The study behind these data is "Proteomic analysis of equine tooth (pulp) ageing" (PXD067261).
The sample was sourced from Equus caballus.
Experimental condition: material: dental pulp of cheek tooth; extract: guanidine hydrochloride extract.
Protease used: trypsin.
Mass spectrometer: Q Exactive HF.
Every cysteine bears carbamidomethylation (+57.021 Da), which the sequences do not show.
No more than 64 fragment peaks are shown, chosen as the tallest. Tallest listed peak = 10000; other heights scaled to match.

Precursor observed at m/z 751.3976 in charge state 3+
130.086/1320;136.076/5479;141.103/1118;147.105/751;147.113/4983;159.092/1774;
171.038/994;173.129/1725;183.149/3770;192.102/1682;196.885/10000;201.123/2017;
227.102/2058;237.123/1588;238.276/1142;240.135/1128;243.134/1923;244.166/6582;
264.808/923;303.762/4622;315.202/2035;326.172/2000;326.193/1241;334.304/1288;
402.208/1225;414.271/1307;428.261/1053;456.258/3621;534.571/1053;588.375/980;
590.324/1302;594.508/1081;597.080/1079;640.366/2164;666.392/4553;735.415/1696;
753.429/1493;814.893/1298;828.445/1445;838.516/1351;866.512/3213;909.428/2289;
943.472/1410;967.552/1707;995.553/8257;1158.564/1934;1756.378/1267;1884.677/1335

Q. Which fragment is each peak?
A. {"130.09": "y_1-NH3", "147.11": "y_1", "173.13": "int IS-CO", "201.12": "int IS", "227.10": "int PE", "243.13": "int EI", "244.17": "y_2", "315.20": "y_3", "326.17": "int PEV", "414.27": "y_4", "428.26": "a_4", "456.26": "b_4", "640.37": "y_6", "666.39": "b_6", "735.42": "b_7-H2O", "753.43": "b_7", "828.45": "y_8", "838.52": "a_8", "866.51": "b_8", "943.47": "y_9", "967.55": "a_9", "995.55": "b_9", "1158.56": "y_11"}

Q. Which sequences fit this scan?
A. GREIPISLEVSQDSTPEVAPK (0.99)

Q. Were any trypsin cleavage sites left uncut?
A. n = 1; after R2.

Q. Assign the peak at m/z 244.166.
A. The identity of the m/z 244.166 peak is y_2: the last 2 residues (PK), charge 1+.

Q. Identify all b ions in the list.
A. b4, b6, b7, b8 and b9.